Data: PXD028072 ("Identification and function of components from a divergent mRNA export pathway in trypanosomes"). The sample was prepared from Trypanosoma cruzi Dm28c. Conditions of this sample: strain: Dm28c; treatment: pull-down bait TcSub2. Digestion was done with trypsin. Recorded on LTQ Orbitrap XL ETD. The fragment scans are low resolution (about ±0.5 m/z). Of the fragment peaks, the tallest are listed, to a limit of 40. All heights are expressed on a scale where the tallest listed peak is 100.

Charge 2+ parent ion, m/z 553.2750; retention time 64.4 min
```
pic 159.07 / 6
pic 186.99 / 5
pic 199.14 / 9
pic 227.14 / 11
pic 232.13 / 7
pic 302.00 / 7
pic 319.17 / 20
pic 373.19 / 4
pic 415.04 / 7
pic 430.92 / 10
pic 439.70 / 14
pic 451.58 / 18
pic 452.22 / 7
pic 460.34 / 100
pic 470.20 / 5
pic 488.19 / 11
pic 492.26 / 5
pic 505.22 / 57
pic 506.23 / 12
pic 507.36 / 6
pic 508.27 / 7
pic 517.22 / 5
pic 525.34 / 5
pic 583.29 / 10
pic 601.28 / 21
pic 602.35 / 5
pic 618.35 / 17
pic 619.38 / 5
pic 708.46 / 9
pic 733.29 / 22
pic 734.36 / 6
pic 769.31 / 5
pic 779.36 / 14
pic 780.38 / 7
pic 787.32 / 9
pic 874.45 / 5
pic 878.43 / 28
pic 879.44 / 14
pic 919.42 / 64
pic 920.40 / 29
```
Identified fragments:
b2	186.99
y2	232.13
y3	319.17
b3	373.19
y7++	460.34
b4-H2O	470.20
b4	488.19
y4	505.22
y4 iso1	506.23
b5-H2O	583.29
b5	601.28
b5 iso1	602.35
y5	618.35
y5 iso1	619.38
y6	733.29
y6 iso1	734.36
b6-H2O	769.31
b6	787.32
b7	874.45
y7	919.42
y7 iso1	920.40
Suggested sequence: SVWDLWSGR [99%]
Molecular formula: C51H72N14O14; Monoisotopic mass: 1104.5352 Da; Mass error: +0.2 ppm; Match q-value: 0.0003; Protein's organism: Trypanosoma cruzi; Residues whose order the peaks leave open: S1-V2, G8-R9